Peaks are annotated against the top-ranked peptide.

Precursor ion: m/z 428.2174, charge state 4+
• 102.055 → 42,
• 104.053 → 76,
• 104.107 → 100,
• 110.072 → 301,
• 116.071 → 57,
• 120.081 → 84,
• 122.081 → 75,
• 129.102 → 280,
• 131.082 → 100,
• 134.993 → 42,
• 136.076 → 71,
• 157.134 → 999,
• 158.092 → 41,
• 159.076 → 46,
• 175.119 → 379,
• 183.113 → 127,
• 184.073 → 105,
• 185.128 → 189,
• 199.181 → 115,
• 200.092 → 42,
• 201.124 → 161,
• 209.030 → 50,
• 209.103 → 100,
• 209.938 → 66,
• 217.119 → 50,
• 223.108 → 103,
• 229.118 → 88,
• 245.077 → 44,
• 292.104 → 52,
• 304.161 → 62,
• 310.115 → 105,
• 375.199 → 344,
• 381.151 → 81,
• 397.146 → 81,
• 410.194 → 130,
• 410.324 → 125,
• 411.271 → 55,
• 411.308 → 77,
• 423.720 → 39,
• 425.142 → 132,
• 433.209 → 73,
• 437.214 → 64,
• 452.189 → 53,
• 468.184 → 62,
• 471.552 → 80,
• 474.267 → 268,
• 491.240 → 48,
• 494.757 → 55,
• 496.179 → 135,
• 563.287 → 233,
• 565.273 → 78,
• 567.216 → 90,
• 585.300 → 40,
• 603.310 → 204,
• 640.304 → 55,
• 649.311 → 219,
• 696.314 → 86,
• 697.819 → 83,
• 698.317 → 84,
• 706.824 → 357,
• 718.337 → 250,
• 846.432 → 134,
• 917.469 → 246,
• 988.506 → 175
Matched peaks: imm(E) at 102.055, imm(H) at 110.072, a2 at 157.134, y1-NH3 at 158.092, y1 at 175.119, b2 at 185.128, internal LD-CO at 201.124, internal HA at 209.103, internal LD at 229.118, internal DE at 245.077, y2 at 304.161, internal GDH at 310.115, y3 at 375.199, internal GDHA at 381.151, y7²⁺ at 423.720, internal DGDH at 425.142, y12³⁺ at 433.209, y13³⁺ at 471.552, y4 at 474.267, y9²⁺ at 494.757, y10²⁺ at 563.287, y5 at 603.310, y12-H2O²⁺ at 640.304, y12²⁺ at 649.311, y13-H2O²⁺ at 697.819, y13-NH3²⁺ at 698.317, y13²⁺ at 706.824, y6 at 718.337, y7 at 846.432, y8 at 917.469, y9 at 988.506
Assignment: ALLDGDHAAKDEVAER
Confidence: 0.99
Elemental formula: C71H116N22O27
Precursor mass error: +1.4 ppm
Bond coverage: 13 of 15
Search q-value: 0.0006
Residues the ladder does not order: A1-L2, G5-D6

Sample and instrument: The origin of the sample is Macrostomum lignano. Sample details: strain: DV1. Cleaved with trypsin. These are HCD spectra acquired on Q Exactive.